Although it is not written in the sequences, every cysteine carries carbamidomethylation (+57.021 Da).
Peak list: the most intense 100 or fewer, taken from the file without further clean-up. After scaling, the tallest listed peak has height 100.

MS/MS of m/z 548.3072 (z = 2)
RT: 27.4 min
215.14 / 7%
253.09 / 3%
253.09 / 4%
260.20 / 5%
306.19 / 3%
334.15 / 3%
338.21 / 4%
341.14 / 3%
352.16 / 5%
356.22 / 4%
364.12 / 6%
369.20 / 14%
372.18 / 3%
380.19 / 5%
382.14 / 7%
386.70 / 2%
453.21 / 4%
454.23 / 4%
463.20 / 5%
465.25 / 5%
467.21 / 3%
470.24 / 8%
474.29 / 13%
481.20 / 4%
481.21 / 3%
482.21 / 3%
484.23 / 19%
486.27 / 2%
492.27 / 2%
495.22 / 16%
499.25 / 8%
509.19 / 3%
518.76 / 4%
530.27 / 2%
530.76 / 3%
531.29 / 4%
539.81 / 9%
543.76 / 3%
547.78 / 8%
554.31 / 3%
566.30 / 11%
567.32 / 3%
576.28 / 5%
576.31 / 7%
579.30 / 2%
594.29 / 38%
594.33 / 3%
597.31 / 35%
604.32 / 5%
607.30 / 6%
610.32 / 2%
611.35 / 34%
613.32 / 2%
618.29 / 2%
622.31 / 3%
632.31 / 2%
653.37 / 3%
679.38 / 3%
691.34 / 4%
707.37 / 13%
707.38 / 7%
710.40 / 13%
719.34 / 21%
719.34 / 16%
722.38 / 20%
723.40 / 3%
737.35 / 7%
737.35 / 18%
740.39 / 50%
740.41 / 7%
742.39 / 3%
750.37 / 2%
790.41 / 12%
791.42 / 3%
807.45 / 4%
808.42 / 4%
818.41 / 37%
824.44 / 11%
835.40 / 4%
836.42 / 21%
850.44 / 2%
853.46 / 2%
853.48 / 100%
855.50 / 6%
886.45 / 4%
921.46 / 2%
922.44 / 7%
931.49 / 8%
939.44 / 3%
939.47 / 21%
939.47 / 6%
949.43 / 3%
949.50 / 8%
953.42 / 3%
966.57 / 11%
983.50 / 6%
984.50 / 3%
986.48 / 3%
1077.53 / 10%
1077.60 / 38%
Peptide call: EILEHDVIK, high, 99%
Formula: C49H82N12O16
Calculated monoisotopic mass: 1094.5972 Da
Error: +2.4 ppm
Bond coverage: 8 of 8
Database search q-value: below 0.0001
Precursor neutral mass: 1094.600 Da
Annotation: 215.14 = a2 | 253.09 = int(HD) | 260.20 = y2 | 306.19 = y5^2 | 338.21 = b3-H2O | 352.16 = int(HDV) | 356.22 = b3 | 380.19 = int(LEH) | 382.14 = int(EHD) | 465.25 = int(HDVI) | 474.29 = y4 | 495.22 = int(LEHD) | 594.33 = y5-NH3 | 604.32 = b5-H2O | 611.35 = y5 | 719.34 = b6-H2O | 722.38 = y6-H2O | 737.35 = b6 | 740.39 = y6 | 808.42 = a7 | 818.41 = b7-H2O | 836.42 = b7 | 853.48 = y7 | 931.49 = b8-H2O | 949.50 = b8 | 966.57 = y8

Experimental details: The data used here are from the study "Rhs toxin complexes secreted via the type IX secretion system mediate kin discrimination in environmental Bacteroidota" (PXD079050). Material from Chryseobacterium nematophagum was analysed. Conditions of this sample: material: culture supernatant (secreted proteins); time: overnight culture; extract: TCA precipitation. The protease here was trypsin. MS used: timsTOF HT.